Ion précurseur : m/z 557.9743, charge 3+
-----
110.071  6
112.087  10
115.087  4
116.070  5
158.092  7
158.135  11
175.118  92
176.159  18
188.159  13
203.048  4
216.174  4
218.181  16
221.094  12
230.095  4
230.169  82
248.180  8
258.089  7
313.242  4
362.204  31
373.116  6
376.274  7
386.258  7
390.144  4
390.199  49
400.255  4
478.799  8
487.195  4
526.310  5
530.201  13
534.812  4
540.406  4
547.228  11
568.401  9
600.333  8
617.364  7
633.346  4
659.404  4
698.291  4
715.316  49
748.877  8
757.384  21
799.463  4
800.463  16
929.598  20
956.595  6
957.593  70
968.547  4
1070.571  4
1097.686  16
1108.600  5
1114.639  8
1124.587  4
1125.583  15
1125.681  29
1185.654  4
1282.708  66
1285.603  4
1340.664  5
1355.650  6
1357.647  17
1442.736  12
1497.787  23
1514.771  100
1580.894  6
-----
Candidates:
  (+229.16)-C(+57.02)PLK(+229.16)PAPC(+57.02)DR, 0.99
Molecular formula: C66[13C]8H124N18[15N]2O19S2
Calculated monoisotopic mass: 1670.9002 Da
Intensity explained: 60%
Bond coverage: 6 of 9
Organism: Nematostella vectensis
Precursor neutral mass: 1670.901 Da
Residues the ladder does not order: P5-A6, P7-D9
Matched peaks:
* 175.118 = y(1)
* 547.228 = y(4)
* 715.316 = y(6)
* 1185.654 = y(8)
* 1282.708 = y(9)
* 390.199 = b(1)
* 600.333 = b(3)
* 957.593 = b(4)
* 1125.681 = b(6)
* 1497.787 = b(9)
* 158.092 = y(1)-NH3
* 530.201 = y(4)-NH3
* 698.291 = y(6)-NH3
* 633.346 = y(9)-NH3++
* 362.204 = a(1)
* 929.598 = a(4)
* 1097.686 = a(6)
* 230.095 = internal PC(+57.02)-CO
* 258.089 = internal PC(+57.02)
* 373.116 = internal PC(+57.02)D
* 568.401 = internal PLK(+229.16)
* 112.087 = imm R-NH3
* 230.169 = intact tag

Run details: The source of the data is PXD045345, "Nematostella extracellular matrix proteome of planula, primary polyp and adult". The biological material was derived from Nematostella vectensis. The sample: material: decellularized mesoglea (extracellular matrix). The peptides come from proteins digested with trypsin. Instrument used: Q Exactive.